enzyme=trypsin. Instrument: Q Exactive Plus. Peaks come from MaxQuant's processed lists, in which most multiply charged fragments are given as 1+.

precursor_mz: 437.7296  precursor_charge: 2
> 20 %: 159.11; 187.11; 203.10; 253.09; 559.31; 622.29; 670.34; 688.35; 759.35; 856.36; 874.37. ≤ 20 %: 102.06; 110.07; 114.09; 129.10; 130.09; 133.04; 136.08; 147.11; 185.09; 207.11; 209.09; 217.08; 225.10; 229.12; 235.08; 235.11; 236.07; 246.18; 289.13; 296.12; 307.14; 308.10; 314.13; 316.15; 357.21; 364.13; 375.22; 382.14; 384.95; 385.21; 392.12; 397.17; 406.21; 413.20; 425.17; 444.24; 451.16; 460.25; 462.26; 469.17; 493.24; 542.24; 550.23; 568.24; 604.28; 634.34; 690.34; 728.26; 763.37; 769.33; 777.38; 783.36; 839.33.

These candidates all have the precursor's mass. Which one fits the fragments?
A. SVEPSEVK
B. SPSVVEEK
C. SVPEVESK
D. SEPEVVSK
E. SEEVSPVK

A = SVEPSEVK. The b and y ions that match come to 9 for A, 2 for B, 5 for C, 4 for D and 3 for E.

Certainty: confident, 99%
Fragment matches: 102.06: immonium E | 129.10: y1-H2O+ | 130.09: y1-NH3+ | 147.11: y1+ | 159.11: a2+ | 185.09: int. PS | 187.11: b2+ | 217.08: int. SE | 229.12: int. VE | 246.18: y2+ | 296.12: int. EPS-H2O | 314.13: int. EPS | 316.15: b3+ | 357.21: y3-H2O+ | 375.22: y3+ | 385.21: y7-H2O++ | 413.20: b4+ | 444.24: y4-H2O+ | 462.26: y4+ | 559.31: y5+ | 670.34: y6-H2O+ | 688.35: y6+